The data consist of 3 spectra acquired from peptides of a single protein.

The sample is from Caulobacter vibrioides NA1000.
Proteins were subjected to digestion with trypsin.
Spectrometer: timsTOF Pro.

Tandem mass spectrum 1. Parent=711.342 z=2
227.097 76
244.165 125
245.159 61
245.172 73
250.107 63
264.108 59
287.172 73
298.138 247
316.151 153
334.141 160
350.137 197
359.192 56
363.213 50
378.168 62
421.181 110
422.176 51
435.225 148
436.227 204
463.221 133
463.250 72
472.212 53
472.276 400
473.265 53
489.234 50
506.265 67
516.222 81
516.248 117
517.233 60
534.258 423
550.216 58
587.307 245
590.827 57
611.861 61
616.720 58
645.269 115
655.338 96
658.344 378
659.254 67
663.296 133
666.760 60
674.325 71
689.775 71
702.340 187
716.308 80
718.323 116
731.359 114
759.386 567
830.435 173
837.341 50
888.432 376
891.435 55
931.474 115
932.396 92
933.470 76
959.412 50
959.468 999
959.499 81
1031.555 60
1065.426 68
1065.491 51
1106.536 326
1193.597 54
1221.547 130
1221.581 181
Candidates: {"LSDFAETADLDPK": 0.99}
Annotated peaks: 959.468: y9, 759.386: y7, 534.258: b5, 472.276: y4, 658.344: y6, 888.432: y8, 1106.536: y10, 298.138: b3-H2O, 587.307: y5, 350.137: internal SDF, 702.340: precursor-H2O^2, 334.141: internal DFA, 316.151: b3, 435.225: a4, 463.221: b4, 663.296: b6, 1221.547: y11, 244.165: y2, 516.248: b5-H2O, 932.396: b9-H2O, 506.265: a5, 359.192: y3

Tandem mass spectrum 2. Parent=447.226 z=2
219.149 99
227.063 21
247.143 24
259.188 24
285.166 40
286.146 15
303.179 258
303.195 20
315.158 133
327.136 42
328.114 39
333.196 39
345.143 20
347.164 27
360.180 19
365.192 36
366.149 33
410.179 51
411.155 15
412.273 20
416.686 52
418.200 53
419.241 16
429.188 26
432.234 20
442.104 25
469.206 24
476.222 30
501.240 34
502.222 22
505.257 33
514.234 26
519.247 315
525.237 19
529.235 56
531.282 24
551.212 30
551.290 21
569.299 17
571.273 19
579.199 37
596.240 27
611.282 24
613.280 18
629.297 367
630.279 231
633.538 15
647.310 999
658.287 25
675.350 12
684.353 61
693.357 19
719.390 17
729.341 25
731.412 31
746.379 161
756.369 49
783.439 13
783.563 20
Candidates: {"FVQTDQR": 0.99}
Annotated peaks: 647.310: y5, 629.297: y5-H2O, 519.247: y4, 303.179: y2, 630.279: y5-NH3, 746.379: y6, 315.158: y5-H2O^2, 219.149: a2, 418.200: y3, 285.166: y2-H2O, 501.240: y4-H2O, 729.341: y6-NH3, 247.143: b2, 502.222: y4-NH3, 286.146: y2-NH3

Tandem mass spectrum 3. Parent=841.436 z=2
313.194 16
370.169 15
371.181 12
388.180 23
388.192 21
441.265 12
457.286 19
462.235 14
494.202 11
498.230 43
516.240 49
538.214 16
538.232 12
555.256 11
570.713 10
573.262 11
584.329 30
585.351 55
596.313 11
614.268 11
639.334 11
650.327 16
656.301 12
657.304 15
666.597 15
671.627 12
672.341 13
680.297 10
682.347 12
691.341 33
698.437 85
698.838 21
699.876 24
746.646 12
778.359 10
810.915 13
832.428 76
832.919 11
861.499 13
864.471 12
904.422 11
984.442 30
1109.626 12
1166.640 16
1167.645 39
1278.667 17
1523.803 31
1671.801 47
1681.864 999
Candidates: {"GTQTQGTFYLQRPGK": 0.99}
Annotated peaks: 1681.864: precursor, 698.437: y6, 832.428: precursor-H2O^2, 585.351: y5, 516.240: b5, 498.230: b5-H2O, 691.341: b12^2, 1523.803: y13, 984.442: b9, 388.180: b4, 457.286: y4, 1166.640: y10, 370.169: b4-H2O, 861.499: y7, 682.347: b12-H2O^2, 1109.626: y9, 656.301: b7-H2O, 555.256: b6-H2O, 832.919: precursor-NH3^2, 639.334: y11-NH3^2, 573.262: b6

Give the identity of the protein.
Outer-membrane lipoproteins carrier protein (CCNA_03820, A0A0H3CEG1).

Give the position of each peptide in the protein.
FVQTDQR (63-69), GTQTQGTFYLQRPGK (70-84), LSDFAETADLDPK (193-205).

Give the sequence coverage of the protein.
35 of 219 residues covered (16%).